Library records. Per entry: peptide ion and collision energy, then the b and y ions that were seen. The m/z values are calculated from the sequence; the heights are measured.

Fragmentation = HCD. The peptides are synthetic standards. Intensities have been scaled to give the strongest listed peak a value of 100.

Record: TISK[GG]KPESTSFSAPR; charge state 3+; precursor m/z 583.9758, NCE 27
215.139 14 b2
272.172 1 y2
302.171 1 b3
343.209 3 y3
430.241 9 y4
539.762 2 y10^2
577.309 9 y5
603.809 7 y11^2
664.341 9 y6
724.878 6 y12^2
739.878 3 b13^2
765.389 3 y7
768.394 100 y13^2
824.936 3 y14^2
852.421 4 y8
1078.516 16 y10
1206.611 2 y11

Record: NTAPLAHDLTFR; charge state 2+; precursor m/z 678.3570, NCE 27
175.119 12 y1
216.098 48 b2
287.135 10 b3
322.187 2 y2
394.706 2 y6^2
430.225 5 y7^2
486.767 4 y8^2
535.293 89 y9^2
536.319 9 y4
570.812 36 y10^2
621.336 5 y11^2
651.346 10 y5
788.405 23 y6
820.395 2 b8
859.442 19 y7
972.526 8 y8
1069.579 100 y9
1140.616 14 y10

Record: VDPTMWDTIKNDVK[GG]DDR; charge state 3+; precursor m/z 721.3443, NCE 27
175.119 12 y1
215.103 27 b2
290.146 22 y2
405.173 3 y3
488.228 3 y7^2
552.276 10 y8^2
608.818 5 y9^2
647.311 12 y4
659.341 13 y10^2
716.855 22 y11^2
730.323 3 b6
746.379 8 y5
809.895 45 y12^2
861.406 7 y6
875.415 55 y13^2
925.939 47 y14^2
974.465 100 y15^2
975.449 72 y7
1031.979 17 y16^2
1103.544 12 y8
1317.676 3 y10

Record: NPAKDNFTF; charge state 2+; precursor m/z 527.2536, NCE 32
166.086 100 y1
212.103 21 b2
267.134 57 y2
283.140 9 b3
411.235 2 b4
421.706 5 y7^2
444.714 6 b8^2
470.232 22 y8^2
526.262 7 b5
640.305 11 b6
643.272 1 y5
771.367 16 y6
787.373 26 b7
842.404 17 y7
888.421 9 b8
939.457 5 y8

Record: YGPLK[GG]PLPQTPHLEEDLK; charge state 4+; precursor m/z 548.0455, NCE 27
147.113 3 y1
221.092 4 b2
260.197 13 y2
318.145 5 b3
337.187 4 b5^2
385.713 3 b6^2
431.229 6 b4
436.226 7 y11^3
442.255 6 b7^2
490.756 2 y8^2
504.266 1 y4
506.272 5 y13^3
541.280 2 y9^2
586.984 4 y14^3
605.309 3 y10^2
633.309 2 y5
653.836 100 y11^2
657.030 4 y16^3
673.367 14 b5
676.037 2 y17^3
710.378 3 y12^2
746.393 2 y6
758.904 14 y13^2
770.420 2 b6
883.504 5 b7
980.505 11 y8
1081.552 7 y9
1306.664 2 y11

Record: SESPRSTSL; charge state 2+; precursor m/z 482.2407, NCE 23
132.102 11 y1
217.082 60 b2
219.134 10 y2
304.114 17 b3
330.687 2 y6^2
373.177 1 b7^2
374.203 16 y7^2
416.693 3 b8^2
438.725 2 y8^2
557.268 1 b5
563.315 1 y5
660.367 41 y6
745.348 10 b7
747.400 100 y7
832.380 16 b8
876.442 1 y8

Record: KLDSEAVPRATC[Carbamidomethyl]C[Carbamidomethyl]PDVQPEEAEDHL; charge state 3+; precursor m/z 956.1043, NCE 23
850.890 67 b15^2
900.424 33 b16^2
939.405 67 y8
964.454 100 b17^2
1062.460 67 y18^2

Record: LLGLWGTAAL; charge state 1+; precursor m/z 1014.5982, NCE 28
203.139 17 y2
227.175 20 b2
284.197 94 b3
397.281 67 b4
583.360 88 b5
618.325 100 y6
640.382 53 b6
741.429 42 b7
812.466 76 b8
883.504 80 b9
901.514 14 y9

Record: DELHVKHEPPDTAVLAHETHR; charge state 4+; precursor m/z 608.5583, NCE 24
175.119 6 y1
245.077 6 b2
340.167 9 y5^2
358.161 2 b3
375.686 4 y6^2
413.226 4 y3
432.228 4 y7^2
449.565 4 y12^3
481.916 100 y13^3
494.746 51 b8^2
542.268 8 y4
543.272 15 b9^2
567.804 4 y10^2
570.617 15 y15^3
594.288 4 b5
613.315 9 y16^3
625.318 4 y11^2
630.655 6 b17^3
646.338 11 y17^3
649.312 4 b11^2
673.669 6 b18^3
673.844 19 y12^2
679.327 4 y5
692.024 15 y18^3
699.836 2 b12^2
722.383 75 b6
729.719 9 y19^3
735.355 8 b13^2
750.364 4 y6
753.038 6 b20^3
784.889 9 b14^2
786.892 4 y14^2
841.431 11 b15^2
876.949 8 b16^2
988.485 23 b8

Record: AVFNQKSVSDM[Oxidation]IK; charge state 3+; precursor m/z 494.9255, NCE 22
147.113 3 y1
171.113 22 b2
260.197 1 y2
305.149 4 y5^2
318.181 2 b3
344.692 3 b6^2
354.683 2 y6^2
388.208 1 b7^2
407.232 2 y3
437.743 2 b8^2
462.247 3 y8^2
522.259 5 y4
583.298 6 y10^2
609.291 49 y5
656.832 100 y11^2
688.378 2 b6
706.366 4 y12^2
708.360 10 y6
775.410 7 b7
795.392 12 y7

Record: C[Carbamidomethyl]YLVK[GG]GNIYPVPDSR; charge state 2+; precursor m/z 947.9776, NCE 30
175.119 4 y1
262.151 55 y2
324.101 59 b2
437.185 81 b3
474.231 73 y4
536.254 12 b4
573.299 7 y5
670.352 99 y6
680.354 6 y11^2
778.392 15 b5
786.431 7 y13^2
833.415 70 y7
946.499 16 y8
1060.542 17 y9
1062.540 13 b8
1117.564 100 y10
1225.603 8 b9
1359.702 62 y11
1458.770 20 y12
1571.854 6 y13

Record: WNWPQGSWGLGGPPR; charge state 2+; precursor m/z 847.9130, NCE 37
175.119 6 y1
301.130 41 b2
369.224 7 y3
426.246 6 y4
483.267 16 y5
487.209 4 b3
596.352 3 y6
604.812 11 y12^2
653.373 21 y7
697.852 3 y13^2
839.452 15 y8
926.484 11 y9
983.506 37 y10
1111.564 17 y11
1208.617 100 y12
1394.696 6 y13

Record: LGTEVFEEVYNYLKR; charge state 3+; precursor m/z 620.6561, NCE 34
171.113 26 b2
175.119 27 y1
272.160 10 b3
290.184 2 y4^2
303.214 13 y2
347.206 5 y5^2
401.203 6 b4
416.298 18 y3
428.737 13 y6^2
478.272 10 y7^2
500.271 2 b5
542.793 15 y8^2
579.361 26 y4
607.314 25 y9^2
680.848 63 y10^2
693.404 54 y5
730.383 34 y11^2
794.904 13 y12^2
845.428 9 y13^2
856.468 100 y6
873.938 22 y14^2
905.425 1 b8
955.536 43 y7
1084.579 43 y8
1213.621 42 y9
1360.690 34 y10
1459.758 5 y11

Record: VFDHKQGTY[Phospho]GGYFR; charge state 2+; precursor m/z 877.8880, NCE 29
175.119 12 y1
322.187 5 y2
485.251 2 y3
499.230 25 b4
542.272 3 y4
599.294 9 y5
627.325 42 b5
628.777 15 y10^2
697.306 100 y11^2
754.820 30 y12^2
755.383 23 b6
812.405 2 b7
828.354 20 y13^2
842.323 7 y6
943.371 11 y7
1000.392 73 y8
1128.451 4 y9
1256.546 24 y10